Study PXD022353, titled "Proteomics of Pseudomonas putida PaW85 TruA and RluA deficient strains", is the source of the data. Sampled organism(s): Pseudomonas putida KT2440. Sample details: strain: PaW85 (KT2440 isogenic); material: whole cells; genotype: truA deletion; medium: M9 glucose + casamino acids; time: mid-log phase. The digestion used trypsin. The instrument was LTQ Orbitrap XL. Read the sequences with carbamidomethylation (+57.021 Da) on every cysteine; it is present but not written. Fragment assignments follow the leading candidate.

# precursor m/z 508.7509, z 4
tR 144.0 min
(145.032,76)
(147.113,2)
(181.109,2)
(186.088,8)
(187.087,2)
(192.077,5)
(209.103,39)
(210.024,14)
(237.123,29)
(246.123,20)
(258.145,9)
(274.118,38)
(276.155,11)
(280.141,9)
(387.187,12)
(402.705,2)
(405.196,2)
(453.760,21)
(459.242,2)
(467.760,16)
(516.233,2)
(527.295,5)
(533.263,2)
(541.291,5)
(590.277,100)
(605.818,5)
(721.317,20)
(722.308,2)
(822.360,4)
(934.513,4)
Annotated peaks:
* 147.11 = y1 +K
* 276.16 = y2 +E
* 405.20 = y3 +E
* 533.26 = y4 +Q
* 590.28 = y5 +G
* 721.32 = y6 +M
* 822.36 = y7 +T
* 209.10 = b2 +AH
* 280.14 = b3 +A
* 934.51 = b9
* 467.76 = b9^2
* 541.29 = b10^2 +F
* 605.82 = b11^2 +E
* 258.15 = y2-H2O
* 387.19 = y3-H2O
* 516.23 = y4-NH3
* 402.71 = b8-NH3^2
* 459.24 = b9-NH3^2
* 181.11 = a2
* 186.09 = internal GQ
Top hit: AHAGKLENIFETMGQEEK
Estimated probability: 99%
Next best: -
Mods: none | Formula: C87H138N24O30S | Calculated mass: 2030.9731 Da | Precursor error: +0.7 ppm | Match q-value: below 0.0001 | Protein match: Translation initiation factor IF-2 (infB, Q88DV7) | Residues: 626-643 | Taxon: Pseudomonas putida | Precursor neutral mass: 2030.974 Da | Order not shown by the fragments: A1-H2, G4-I9